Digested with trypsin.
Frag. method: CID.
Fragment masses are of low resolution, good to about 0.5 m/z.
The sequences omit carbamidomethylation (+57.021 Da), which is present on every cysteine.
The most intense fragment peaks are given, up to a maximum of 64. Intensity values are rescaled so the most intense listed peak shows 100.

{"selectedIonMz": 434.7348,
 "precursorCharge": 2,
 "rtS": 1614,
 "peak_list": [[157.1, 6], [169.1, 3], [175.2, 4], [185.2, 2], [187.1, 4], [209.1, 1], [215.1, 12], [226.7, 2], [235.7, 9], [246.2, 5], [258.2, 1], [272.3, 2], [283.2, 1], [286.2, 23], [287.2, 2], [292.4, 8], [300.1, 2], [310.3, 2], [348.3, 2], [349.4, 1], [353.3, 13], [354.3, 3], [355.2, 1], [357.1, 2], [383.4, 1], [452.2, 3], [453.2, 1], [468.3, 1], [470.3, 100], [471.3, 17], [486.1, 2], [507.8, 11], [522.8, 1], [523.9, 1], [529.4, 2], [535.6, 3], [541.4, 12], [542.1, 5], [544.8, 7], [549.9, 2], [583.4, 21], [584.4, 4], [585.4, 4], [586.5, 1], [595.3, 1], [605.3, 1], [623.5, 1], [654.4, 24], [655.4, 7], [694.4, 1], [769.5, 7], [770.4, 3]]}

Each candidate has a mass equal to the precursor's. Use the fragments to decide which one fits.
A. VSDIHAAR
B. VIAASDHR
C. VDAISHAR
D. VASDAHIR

Candidate C.

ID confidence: very strong, 99%
Interpreted peaks:
ion	m/z
y(1)-H2O	157.1
y(1)	175.2
a(2)	187.1
b(2)	215.1
y(4)²⁺	235.7
y(2)	246.2
b(3)	286.2
y(5)²⁺	292.4
y(4)-H2O	452.2
y(4)	470.3
y(4)+i	471.3
y(5)	583.4
y(5)+i	584.4
y(6)	654.4
y(6)+i	655.4
y(7)	769.5
y(7)+i	770.4